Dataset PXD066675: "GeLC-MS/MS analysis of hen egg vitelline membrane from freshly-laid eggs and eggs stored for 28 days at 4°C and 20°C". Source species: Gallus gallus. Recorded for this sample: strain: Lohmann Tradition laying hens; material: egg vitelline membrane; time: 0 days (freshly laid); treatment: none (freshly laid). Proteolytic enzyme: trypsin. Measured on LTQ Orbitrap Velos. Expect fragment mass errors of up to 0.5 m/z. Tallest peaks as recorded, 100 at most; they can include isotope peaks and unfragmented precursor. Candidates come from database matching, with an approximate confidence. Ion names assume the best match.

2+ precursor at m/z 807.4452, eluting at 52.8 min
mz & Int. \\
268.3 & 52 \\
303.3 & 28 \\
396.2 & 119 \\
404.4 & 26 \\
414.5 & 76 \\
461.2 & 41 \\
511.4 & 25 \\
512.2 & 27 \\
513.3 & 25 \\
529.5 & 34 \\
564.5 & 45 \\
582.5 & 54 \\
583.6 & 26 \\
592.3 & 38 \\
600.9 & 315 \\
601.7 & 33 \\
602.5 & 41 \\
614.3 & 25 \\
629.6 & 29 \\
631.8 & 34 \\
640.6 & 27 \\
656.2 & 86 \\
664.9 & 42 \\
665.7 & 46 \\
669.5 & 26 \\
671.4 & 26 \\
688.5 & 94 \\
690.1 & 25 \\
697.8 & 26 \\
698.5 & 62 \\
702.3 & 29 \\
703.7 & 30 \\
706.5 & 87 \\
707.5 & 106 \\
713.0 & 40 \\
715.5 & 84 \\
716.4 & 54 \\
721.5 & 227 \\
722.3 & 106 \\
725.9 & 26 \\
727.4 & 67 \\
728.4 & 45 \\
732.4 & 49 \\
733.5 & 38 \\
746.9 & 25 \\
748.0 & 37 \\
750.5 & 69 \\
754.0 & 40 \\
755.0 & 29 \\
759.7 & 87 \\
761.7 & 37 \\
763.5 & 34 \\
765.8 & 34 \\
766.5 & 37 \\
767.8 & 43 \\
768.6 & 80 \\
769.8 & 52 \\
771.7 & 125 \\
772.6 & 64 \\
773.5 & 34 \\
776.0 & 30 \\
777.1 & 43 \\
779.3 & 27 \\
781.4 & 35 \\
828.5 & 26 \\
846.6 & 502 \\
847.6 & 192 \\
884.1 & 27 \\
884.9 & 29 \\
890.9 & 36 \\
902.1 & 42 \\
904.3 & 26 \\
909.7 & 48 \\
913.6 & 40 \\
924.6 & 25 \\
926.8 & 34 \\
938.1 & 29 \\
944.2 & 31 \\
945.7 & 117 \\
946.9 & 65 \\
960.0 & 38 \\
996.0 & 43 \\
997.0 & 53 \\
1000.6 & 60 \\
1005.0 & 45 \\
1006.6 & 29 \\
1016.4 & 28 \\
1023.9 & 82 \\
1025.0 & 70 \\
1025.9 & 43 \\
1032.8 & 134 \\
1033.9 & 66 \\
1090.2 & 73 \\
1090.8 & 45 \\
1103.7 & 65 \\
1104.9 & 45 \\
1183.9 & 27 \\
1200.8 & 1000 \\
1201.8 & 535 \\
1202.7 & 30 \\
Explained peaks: 404.4 = y4, 688.5 = y7, 759.7 = y8, 846.6 = y9, 945.7 = y10, 1032.8 = y11, 1103.7 = y12, 1200.8 = y13, 600.9 = y13^2, 715.5 = y15^2, 414.5 = b4, 511.4 = b5, 582.5 = b6, 669.5 = b7, 768.6 = b8, 656.2 = y14-H2O^2, 706.5 = y15-H2O^2, 268.3 = b3-H2O, 396.2 = b4-H2O, 564.5 = b6-H2O, 909.7 = b10-NH3, 583.6 = b6 isotope, 769.8 = b8 isotope, 847.6 = y9 isotope, 946.9 = y10 isotope, 1033.9 = y11 isotope, 1201.8 = y13 isotope
Best hit: ALTQPASVSANLGGTVK
P(correct): 99%
Modified residues: none
Molecular formula: C69H120N20O24
Cleavages seen: 9 of 16
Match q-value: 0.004
Specificity: one end was not made by the enzyme